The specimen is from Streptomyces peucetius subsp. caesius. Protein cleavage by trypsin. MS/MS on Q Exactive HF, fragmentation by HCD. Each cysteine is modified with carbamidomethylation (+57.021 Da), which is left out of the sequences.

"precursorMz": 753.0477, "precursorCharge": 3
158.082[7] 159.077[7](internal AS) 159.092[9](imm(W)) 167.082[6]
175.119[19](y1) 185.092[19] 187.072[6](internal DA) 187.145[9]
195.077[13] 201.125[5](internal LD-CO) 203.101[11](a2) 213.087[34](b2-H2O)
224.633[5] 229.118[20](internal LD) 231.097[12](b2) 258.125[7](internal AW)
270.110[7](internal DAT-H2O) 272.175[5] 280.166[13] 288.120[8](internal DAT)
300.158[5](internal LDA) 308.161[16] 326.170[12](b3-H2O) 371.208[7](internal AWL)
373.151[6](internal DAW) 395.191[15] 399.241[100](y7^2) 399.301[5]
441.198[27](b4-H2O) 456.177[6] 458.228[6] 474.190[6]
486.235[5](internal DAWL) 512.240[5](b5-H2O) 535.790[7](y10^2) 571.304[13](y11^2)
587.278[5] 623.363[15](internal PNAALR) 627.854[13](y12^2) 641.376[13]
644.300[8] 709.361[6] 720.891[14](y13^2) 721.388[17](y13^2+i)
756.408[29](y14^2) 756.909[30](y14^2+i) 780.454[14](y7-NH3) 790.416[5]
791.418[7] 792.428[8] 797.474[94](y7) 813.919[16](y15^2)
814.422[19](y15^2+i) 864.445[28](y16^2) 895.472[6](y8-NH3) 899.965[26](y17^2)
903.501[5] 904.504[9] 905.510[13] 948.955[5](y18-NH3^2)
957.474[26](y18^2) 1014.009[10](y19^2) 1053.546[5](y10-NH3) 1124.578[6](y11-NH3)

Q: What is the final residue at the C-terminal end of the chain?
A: Arginine, R.

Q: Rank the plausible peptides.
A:
  ETLDATDAWLASADPNAALRR (confidence 0.99)

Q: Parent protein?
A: Aminopeptidase N (pepN, A0ABY6I568), residues 813 to 833.

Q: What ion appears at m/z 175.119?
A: The ion y1 gives the peak at m/z 175.119; it corresponds to the last residue (R), charge 1+.

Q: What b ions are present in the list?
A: b2.